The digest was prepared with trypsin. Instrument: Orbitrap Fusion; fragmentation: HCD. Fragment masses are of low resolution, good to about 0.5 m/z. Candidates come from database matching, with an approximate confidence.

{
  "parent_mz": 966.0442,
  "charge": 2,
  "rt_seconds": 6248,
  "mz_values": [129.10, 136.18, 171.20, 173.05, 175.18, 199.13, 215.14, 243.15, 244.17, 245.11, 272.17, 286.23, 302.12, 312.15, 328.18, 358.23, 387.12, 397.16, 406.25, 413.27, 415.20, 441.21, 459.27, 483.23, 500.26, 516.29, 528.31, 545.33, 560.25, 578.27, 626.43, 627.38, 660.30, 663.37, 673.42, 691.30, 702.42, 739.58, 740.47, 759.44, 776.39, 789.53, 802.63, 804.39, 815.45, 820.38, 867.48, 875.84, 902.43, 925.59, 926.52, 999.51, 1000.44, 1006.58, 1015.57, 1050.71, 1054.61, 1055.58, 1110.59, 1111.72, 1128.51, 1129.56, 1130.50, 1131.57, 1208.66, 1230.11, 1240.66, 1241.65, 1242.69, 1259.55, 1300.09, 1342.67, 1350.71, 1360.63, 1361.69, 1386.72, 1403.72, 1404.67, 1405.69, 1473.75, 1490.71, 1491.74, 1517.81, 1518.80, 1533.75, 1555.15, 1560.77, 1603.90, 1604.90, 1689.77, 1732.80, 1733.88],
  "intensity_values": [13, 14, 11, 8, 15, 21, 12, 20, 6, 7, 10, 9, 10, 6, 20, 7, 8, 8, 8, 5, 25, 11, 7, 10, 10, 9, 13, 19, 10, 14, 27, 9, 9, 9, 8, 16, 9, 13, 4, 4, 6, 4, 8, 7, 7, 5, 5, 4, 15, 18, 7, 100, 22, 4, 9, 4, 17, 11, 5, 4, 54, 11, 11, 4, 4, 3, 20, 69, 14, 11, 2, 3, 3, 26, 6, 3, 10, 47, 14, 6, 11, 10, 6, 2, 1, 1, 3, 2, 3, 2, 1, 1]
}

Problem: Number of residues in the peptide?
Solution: 15 residues.

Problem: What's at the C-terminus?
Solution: Residue: arginine (R).

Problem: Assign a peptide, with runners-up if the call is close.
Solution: VVELSYWEWLPLLKR 99%

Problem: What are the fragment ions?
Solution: 175.18 is y_1; 626.43 is y_5; 739.58 is y_6; 925.59 is y_7; 1054.61 is y_8; 1240.66 is y_9; 1403.72 is y_10; 702.42 is y_10²⁺; 1490.71 is y_11; 1603.90 is y_12; 802.63 is y_12²⁺; 199.13 is b_2; 328.18 is b_3; 441.21 is b_4; 528.31 is b_5; 691.30 is b_6; 1006.58 is b_8; 286.23 is y_2-NH3; 1386.72 is y_10-NH3; 1473.75 is y_11-NH3; 673.42 is b_6-H2O; 171.20 is a_2; 413.27 is a_4; 500.26 is a_5; 663.37 is a_6; 136.18 is immonium Y; 627.38 is y_5 isotope; 740.47 is y_6 isotope; 926.52 is y_7 isotope; 1055.58 is y_8 isotope; 1491.74 is y_11 isotope